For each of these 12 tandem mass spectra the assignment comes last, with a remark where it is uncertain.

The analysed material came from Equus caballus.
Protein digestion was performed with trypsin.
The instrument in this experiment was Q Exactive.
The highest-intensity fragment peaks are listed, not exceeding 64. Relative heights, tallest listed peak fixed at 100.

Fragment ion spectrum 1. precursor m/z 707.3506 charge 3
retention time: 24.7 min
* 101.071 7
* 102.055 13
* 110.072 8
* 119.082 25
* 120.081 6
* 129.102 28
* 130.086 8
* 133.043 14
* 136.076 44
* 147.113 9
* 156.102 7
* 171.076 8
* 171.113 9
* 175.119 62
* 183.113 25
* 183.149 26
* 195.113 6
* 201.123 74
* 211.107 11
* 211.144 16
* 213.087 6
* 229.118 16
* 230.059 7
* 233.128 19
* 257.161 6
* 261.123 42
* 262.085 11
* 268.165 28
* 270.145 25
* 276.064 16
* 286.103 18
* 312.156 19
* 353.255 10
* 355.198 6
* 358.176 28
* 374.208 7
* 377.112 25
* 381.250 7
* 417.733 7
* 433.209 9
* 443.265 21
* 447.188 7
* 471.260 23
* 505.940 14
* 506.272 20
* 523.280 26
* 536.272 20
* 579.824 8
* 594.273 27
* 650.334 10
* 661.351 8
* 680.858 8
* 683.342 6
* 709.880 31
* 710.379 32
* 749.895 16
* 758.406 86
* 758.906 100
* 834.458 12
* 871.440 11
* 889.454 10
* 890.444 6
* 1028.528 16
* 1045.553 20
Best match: EVTC[+57.0215]DPPYIPNGVYSPRR
Estimated confidence: fairly high, 90%
Matched intensity: 55%; Species: Equus caballus; Precursor neutral mass: 2119.030 Da
Fragment matches: 102.06 a1, 133.04 imm. C(cam), 136.08 imm. Y, 175.12 y1, 201.12 a2, 211.11 b2-H2O, 229.12 b2, 312.16 b3-H2O, 358.18 internal PPY, 374.21 internal PYI, 377.11 internal TC[+57.0215]D, 417.73 y7++, 471.26 internal PPYI, 523.28 y9++, 579.82 y10++, 661.35 y11++, 709.88 y12++, 710.38 y12++ isotope, 749.90 y13-NH3++, 758.41 y13++, 758.91 y13++ isotope, 834.46 y7, 1028.53 y9-NH3, 1045.55 y9

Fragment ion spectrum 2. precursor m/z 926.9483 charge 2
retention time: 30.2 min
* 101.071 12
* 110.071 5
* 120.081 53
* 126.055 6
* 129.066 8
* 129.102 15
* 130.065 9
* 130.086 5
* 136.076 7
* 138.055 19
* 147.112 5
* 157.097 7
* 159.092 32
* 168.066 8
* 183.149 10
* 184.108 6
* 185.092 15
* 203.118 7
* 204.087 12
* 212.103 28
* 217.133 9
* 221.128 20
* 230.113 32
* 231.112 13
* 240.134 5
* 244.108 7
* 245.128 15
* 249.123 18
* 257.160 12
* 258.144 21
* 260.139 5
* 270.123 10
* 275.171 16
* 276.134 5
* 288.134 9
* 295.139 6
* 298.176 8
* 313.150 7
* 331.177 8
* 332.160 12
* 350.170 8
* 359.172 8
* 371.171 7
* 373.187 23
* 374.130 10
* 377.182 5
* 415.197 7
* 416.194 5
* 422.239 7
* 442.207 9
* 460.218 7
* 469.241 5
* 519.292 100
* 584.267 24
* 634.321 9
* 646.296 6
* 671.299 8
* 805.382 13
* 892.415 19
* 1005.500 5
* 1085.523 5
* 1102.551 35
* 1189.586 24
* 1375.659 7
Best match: GATFTWSPLSGNDPFQK
Estimated confidence: high, 99%
Matched intensity: 83%; Precursor neutral mass: 1851.882 Da
Fragment matches: 101.07 a2, 120.08 imm. F, 129.07 b2, 129.10 y1-H2O, 130.09 y1-NH3, 147.11 y1, 157.10 internal SP-CO, 159.09 imm. W, 185.09 internal SP, 212.10 b3-H2O, 217.13 internal PF-CO, 221.13 internal TF-CO, 230.11 b3, 231.11 internal TF-H2O, 245.13 internal PF, 249.12 internal TF, 257.16 y2-H2O, 258.14 y2-NH3, 260.14 internal TW-CO, 270.12 internal TW-H2O, 275.17 y2, 276.13 internal FQ, 288.13 internal TW, 298.18 internal SPL, 332.16 internal TFT-H2O, 350.17 internal TFT, 359.17 b4-H2O, 371.17 internal WSP, 373.19 internal PFQ, 374.13 internal SGND, 377.18 b4, 422.24 y3, 460.22 b5-H2O, 469.24 internal PLSGN, 519.29 y4, 584.27 internal PLSGND, 634.32 y5, 646.30 b6-H2O, 805.38 y7, 892.42 y8, 1005.50 y9, 1085.52 y10-NH3, 1102.55 y10, 1189.59 y11, 1375.66 y12

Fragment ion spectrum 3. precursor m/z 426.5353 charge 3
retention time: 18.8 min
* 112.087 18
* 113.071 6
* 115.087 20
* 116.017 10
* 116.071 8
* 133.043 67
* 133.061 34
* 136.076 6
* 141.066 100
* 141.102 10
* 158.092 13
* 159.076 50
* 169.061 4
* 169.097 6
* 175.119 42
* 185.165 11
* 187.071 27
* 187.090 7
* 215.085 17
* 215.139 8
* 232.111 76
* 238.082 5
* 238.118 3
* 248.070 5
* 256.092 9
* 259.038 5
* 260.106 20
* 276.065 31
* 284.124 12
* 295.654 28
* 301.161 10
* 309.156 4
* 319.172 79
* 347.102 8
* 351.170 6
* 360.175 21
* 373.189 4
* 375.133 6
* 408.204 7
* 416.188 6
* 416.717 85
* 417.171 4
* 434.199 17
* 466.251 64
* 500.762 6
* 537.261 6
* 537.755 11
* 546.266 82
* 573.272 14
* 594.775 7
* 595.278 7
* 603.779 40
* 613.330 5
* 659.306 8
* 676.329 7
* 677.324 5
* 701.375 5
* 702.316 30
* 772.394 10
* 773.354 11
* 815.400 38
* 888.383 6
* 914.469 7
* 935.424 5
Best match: ADC[+57.0215]VLERDGSR
Estimated confidence: high, 99%
Matched intensity: 73%; Species: Equus caballus; Precursor neutral mass: 1276.584 Da
Fragment matches: 112.09 imm. R-NH3, 133.04 imm. C(cam), 158.09 y1-NH3, 159.08 a2, 169.06 b2-H2O, 175.12 y1, 187.07 b2, 232.11 internal C[+57.0215]V-CO, 248.07 internal DC[+57.0215]-CO, 260.11 internal C[+57.0215]V, 276.07 internal DC[+57.0215], 295.65 y5++, 301.16 y3-H2O, 319.17 y3, 347.10 b3, 351.17 y6-H2O++, 360.18 y6++, 373.19 internal C[+57.0215]VL, 375.13 internal DC[+57.0215]V, 408.20 y7-NH3++, 416.19 y4-H2O, 416.72 y7++, 417.17 y4-NH3, 434.20 y4, 466.25 y8++, 537.26 y9-H2O++, 537.76 y9-NH3++, 546.27 y9++, 573.27 y5-NH3, 594.78 y10-H2O++, 595.28 y10-H2O++ isotope, 603.78 y10++, 702.32 y6-NH3, 815.40 y7-NH3, 914.47 y8-NH3

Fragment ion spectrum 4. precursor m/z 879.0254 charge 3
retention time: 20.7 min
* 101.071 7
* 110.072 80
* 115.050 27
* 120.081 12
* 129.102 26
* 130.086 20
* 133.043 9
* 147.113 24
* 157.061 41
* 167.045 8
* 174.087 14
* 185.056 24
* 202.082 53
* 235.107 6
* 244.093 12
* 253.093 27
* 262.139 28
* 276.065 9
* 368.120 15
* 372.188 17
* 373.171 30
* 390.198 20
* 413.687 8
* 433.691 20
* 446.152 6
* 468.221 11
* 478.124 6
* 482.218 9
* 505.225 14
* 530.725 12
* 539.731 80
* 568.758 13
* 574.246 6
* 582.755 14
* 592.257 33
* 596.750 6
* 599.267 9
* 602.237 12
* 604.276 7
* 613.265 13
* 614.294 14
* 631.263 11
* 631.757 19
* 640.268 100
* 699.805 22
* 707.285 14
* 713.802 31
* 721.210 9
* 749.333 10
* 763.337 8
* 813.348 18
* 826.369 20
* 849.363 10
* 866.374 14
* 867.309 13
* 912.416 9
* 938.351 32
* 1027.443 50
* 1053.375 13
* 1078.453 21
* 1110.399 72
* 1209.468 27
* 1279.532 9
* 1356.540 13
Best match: SNPDQRDVDHDFVGDAC[+57.0215]DSDQDK
Estimated confidence: high, 99%
Matched intensity: 71%; Species: Equus caballus; Precursor neutral mass: 2634.054 Da
Fragment matches: 101.07 imm. Q, 110.07 imm. H, 120.08 imm. F, 129.10 y1-H2O, 130.09 y1-NH3, 133.04 imm. C(cam), 147.11 y1, 174.09 a2, 185.06 b2-NH3, 202.08 b2, 244.09 internal DQ, 253.09 internal DH, 262.14 y2, 276.07 internal C[+57.0215]D, 368.12 internal DHD, 372.19 y3-H2O, 373.17 y3-NH3, 390.20 y3, 446.15 internal DSDQ, 478.12 internal C[+57.0215]DSD, 505.23 y4, 574.25 y5-H2O, 582.76 b10++, 592.26 y5, 631.26 b11-H2O++, 631.76 b11-NH3++, 640.27 b11++, 707.29 y6, 713.80 b12++, 763.34 b13++, 813.35 b7, 849.36 b15++, 867.31 y7, 912.42 b8, 938.35 y8, 1027.44 b9, 1053.38 y9, 1110.40 y10, 1209.47 y11, 1279.53 b11, 1356.54 y12

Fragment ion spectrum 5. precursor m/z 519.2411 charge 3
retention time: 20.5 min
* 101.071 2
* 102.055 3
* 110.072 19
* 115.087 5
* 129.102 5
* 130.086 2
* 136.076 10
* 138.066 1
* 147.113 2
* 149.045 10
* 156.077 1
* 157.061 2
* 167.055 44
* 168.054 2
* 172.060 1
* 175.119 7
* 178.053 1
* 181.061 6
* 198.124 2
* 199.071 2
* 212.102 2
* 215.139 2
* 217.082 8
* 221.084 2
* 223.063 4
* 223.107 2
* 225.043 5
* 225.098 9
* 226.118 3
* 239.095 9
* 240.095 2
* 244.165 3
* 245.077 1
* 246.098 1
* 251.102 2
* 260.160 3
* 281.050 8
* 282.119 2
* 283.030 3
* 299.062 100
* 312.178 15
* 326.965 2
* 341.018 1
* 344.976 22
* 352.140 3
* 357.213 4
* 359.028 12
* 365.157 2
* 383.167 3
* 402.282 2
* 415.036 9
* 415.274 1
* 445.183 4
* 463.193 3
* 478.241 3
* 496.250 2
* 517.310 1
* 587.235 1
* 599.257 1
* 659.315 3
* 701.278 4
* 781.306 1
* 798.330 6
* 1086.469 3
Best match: GSHTLYVPNC[+57.0215]DHR
Estimated confidence: high, 99%
Matched intensity: 19%; Precursor neutral mass: 1554.701 Da
Fragment matches: 110.07 imm. H, 136.08 imm. Y, 175.12 y1, 282.12 b3, 312.18 y2, 365.16 b4-H2O, 383.17 b4, 478.24 b5-H2O, 496.25 b5, 587.24 y4, 659.32 b6, 701.28 y5, 781.31 y6-NH3, 798.33 y6

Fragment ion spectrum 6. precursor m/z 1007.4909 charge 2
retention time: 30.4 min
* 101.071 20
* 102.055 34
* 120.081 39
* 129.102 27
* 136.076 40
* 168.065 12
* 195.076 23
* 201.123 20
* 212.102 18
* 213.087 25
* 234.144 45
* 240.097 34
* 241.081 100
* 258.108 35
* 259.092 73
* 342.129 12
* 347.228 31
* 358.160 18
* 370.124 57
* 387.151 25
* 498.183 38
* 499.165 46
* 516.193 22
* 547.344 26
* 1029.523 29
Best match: QEEEVLEQGDFYSLLSK
Estimated confidence: fairly high, 90%
Matched intensity: 89%; Precursor neutral mass: 2012.967 Da
Fragment matches: 101.07 a1, 102.06 imm. E, 120.08 imm. F, 129.10 y1-H2O, 136.08 imm. Y, 201.12 internal SL, 234.14 y2, 240.10 b2-H2O, 241.08 b2-NH3, 258.11 b2, 259.09 internal EE, 347.23 y3, 358.16 internal EEV, 370.12 b3-NH3, 387.15 b3, 498.18 b4-H2O, 499.17 b4-NH3, 516.19 b4, 547.34 y5, 1029.52 y9

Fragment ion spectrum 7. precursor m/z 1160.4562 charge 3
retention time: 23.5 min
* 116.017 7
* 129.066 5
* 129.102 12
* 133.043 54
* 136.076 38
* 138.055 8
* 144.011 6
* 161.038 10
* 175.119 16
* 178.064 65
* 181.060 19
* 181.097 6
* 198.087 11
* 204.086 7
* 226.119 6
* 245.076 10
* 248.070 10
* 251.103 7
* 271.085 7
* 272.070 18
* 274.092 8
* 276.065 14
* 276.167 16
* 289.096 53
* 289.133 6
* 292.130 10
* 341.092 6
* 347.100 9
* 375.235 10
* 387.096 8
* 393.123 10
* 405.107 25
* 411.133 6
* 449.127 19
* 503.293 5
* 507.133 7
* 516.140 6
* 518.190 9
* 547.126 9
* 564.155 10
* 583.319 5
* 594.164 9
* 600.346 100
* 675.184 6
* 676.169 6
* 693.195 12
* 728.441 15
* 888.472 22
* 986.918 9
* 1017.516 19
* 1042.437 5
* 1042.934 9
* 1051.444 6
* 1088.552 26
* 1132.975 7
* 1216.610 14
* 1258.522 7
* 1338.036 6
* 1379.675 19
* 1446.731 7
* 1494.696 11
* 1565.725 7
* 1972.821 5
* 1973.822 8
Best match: C[+57.0215]QC[+57.0215]DELC[+57.0215]SYYQSC[+57.0215]C[+57.0215]ADYQAEC[+57.0215]KPQVTR
Estimated confidence: high, 99%
Matched intensity: 76%; Species: Equus caballus; Precursor neutral mass: 3478.347 Da
Fragment matches: 133.04 a1, 136.08 imm. Y, 175.12 y1, 226.12 internal PQ, 245.08 internal DE, 248.07 internal C[+57.0215]S, 251.10 internal SY, 271.09 b2-H2O, 272.07 b2-NH3, 276.07 internal C[+57.0215]D, 276.17 y2, 289.10 b2, 289.13 internal C[+57.0215]K, 292.13 internal YQ, 347.10 internal C[+57.0215]AD, 375.24 y3, 387.10 internal C[+57.0215]DE-H2O, 393.12 internal C[+57.0215]SY-H2O, 405.11 internal C[+57.0215]DE, 411.13 internal C[+57.0215]SY, 449.13 b3, 503.29 y4, 507.13 internal C[+57.0215]C[+57.0215]AD, 518.19 internal C[+57.0215]DEL, 547.13 b4-NH3, 564.16 b4, 583.32 y5-NH3, 600.35 y5, 675.18 b5-H2O, 676.17 b5-NH3, 693.20 b5, 728.44 y6, 888.47 y7, 986.92 y16++, 1017.52 y8, 1042.44 y17-NH3++, 1042.93 y17-NH3++ isotope, 1088.55 y9, 1216.61 y10, 1379.68 y11, 1494.70 y12, 1565.73 y13, 1972.82 y16, 1973.82 y16 isotope

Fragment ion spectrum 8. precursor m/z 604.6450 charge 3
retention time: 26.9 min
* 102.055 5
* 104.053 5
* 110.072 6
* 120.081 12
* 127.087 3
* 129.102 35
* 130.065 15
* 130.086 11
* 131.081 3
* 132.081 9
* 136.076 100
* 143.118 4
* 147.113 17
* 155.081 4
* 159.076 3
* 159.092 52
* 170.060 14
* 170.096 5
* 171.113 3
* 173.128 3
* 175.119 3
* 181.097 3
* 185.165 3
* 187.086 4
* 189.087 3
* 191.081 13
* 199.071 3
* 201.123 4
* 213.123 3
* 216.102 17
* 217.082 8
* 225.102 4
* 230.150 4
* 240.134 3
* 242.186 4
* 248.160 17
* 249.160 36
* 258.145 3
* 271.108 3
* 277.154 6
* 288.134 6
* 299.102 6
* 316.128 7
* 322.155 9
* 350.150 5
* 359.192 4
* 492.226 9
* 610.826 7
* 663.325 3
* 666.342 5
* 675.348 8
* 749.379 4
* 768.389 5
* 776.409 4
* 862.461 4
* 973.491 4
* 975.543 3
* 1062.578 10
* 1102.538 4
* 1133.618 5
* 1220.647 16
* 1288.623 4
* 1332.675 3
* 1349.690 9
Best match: IYWESASLLRSEETK
Estimated confidence: high, 99%
Matched intensity: 70%; Species: Equus caballus; Precursor neutral mass: 1810.913 Da
Fragment matches: 102.06 imm. E, 129.10 y1-H2O, 130.09 y1-NH3, 131.08 internal SA-CO, 136.08 imm. Y, 147.11 y1, 159.08 internal SA, 159.09 imm. W, 173.13 internal SL-CO, 189.09 internal ES-CO, 199.07 internal ES-H2O, 201.12 internal SL, 217.08 internal ES, 230.15 y2-H2O, 248.16 y2, 249.16 a2, 277.15 b2, 288.13 y5-H2O++, 316.13 internal WE, 322.16 internal YW-CO, 350.15 internal YW, 359.19 y3-H2O, 610.83 y11++, 666.34 y12-H2O++, 675.35 y12++, 749.38 y6, 768.39 y13++, 862.46 y7, 975.54 y8, 1062.58 y9, 1133.62 y10, 1220.65 y11, 1332.68 y12-NH3, 1349.69 y12

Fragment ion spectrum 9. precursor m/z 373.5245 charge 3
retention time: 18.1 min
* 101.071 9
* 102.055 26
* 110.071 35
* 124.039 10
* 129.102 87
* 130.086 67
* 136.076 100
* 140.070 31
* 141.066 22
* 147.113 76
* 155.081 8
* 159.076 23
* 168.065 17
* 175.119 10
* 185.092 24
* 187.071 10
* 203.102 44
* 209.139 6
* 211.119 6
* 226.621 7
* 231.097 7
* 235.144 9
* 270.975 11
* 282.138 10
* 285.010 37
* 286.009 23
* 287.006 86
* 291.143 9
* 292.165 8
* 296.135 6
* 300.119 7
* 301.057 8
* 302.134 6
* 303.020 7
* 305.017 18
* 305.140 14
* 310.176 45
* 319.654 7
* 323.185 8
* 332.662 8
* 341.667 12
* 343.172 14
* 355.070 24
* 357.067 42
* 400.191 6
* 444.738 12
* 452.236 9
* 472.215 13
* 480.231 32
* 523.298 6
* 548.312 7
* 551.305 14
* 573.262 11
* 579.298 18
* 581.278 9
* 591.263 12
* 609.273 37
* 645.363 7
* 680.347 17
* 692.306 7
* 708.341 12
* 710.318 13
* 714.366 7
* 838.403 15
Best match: TEARDHVYK
Estimated confidence: high, 99%
Matched intensity: 46%; Species: Equus caballus; Precursor neutral mass: 1117.552 Da
Fragment matches: 102.06 imm. E, 110.07 imm. H, 129.10 y1-H2O, 130.09 y1-NH3, 136.08 imm. Y, 147.11 y1, 203.10 a2, 231.10 b2, 292.17 y2-H2O, 302.13 b3, 310.18 y2, 343.17 internal ARD, 444.74 y7++, 472.22 internal EARD, 480.23 internal ARDH, 573.26 b5, 692.31 b6-H2O, 710.32 b6

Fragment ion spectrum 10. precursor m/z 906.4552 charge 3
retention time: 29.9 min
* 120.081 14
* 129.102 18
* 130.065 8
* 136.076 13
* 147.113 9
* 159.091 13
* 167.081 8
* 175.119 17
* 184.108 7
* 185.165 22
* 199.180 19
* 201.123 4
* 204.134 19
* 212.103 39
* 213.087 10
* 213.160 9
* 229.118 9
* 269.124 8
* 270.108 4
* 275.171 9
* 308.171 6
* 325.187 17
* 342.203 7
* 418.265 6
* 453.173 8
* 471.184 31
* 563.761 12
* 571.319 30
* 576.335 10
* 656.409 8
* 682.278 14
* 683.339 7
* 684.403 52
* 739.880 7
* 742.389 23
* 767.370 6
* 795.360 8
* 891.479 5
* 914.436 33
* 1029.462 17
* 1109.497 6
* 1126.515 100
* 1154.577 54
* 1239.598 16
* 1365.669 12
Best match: ARTLEIPGNSDPNIIPDGDFSSFVR
Estimated confidence: fairly high, 90%
Matched intensity: 70%; Species: Equus caballus; Precursor neutral mass: 2716.344 Da
Fragment matches: 120.08 imm. F, 175.12 y1, 184.11 internal PN-CO, 212.10 internal PN, 213.09 internal DP, 269.12 internal PGN, 270.11 internal PDG, 325.19 internal PNI, 471.18 internal PGNSD, 563.76 y10++, 571.32 b5, 656.41 a6, 683.34 b13++, 684.40 b6, 739.88 b14++, 742.39 y6, 914.44 y8, 1029.46 y9, 1109.50 y10-NH3, 1126.52 y10, 1154.58 b11, 1239.60 y11, 1365.67 b13

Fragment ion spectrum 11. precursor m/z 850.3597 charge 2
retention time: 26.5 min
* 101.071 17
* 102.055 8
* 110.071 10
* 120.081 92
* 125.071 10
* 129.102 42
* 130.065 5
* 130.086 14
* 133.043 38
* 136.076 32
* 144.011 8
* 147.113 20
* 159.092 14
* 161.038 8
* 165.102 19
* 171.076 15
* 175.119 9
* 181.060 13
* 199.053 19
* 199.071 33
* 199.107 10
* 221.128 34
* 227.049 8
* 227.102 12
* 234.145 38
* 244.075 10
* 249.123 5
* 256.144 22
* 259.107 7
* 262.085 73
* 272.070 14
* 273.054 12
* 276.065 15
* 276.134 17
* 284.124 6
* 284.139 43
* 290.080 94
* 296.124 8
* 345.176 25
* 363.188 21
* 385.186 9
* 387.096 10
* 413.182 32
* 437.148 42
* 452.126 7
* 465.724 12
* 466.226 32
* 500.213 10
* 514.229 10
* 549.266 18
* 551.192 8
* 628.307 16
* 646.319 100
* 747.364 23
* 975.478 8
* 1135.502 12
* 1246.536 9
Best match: C[+57.0215]EFQC[+57.0215]DITPWESK
Estimated confidence: high, 99%
Matched intensity: 73%; Species: Equus caballus; Precursor neutral mass: 1698.705 Da
Fragment matches: 101.07 imm. Q, 102.06 imm. E, 120.08 imm. F, 129.10 y1-H2O, 130.09 y1-NH3, 133.04 a1, 147.11 y1, 159.09 imm. W, 199.11 internal TP, 234.15 y2, 256.14 internal PW-CO, 262.09 a2, 272.07 b2-H2O, 276.07 internal C[+57.0215]D, 276.13 internal FQ, 284.14 internal PW, 290.08 b2, 345.18 y3-H2O, 363.19 y3, 385.19 internal TPW, 413.18 internal PWE, 437.15 b3, 500.21 internal PWES, 514.23 internal TPWE, 549.27 y4, 551.19 internal FQC[+57.0215]D, 628.31 y5-H2O, 646.32 y5, 747.36 y6, 975.48 y8, 1135.50 y9, 1246.54 y10-NH3

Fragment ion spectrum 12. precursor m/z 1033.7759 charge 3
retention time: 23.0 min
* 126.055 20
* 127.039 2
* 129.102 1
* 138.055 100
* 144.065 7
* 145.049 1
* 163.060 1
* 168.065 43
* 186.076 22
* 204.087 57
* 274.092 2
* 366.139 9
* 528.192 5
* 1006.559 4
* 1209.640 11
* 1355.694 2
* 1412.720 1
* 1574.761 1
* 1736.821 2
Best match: [+42.0106]-MTSC[+57.0215]EHPDFLQKDDNM[+15.9949]LSSQDDGRSK
Estimated confidence: very low, 20%
Runners-up: [+42.0106]-M[+15.9949]TSC[+57.0215]EHPDFLQKDDNMLSSQDDGRSK, very low, 15%
These differ only in where the modification sits.
Precursor neutral mass: 3098.306 Da
Fragment matches (top candidate): 129.10 y1-H2O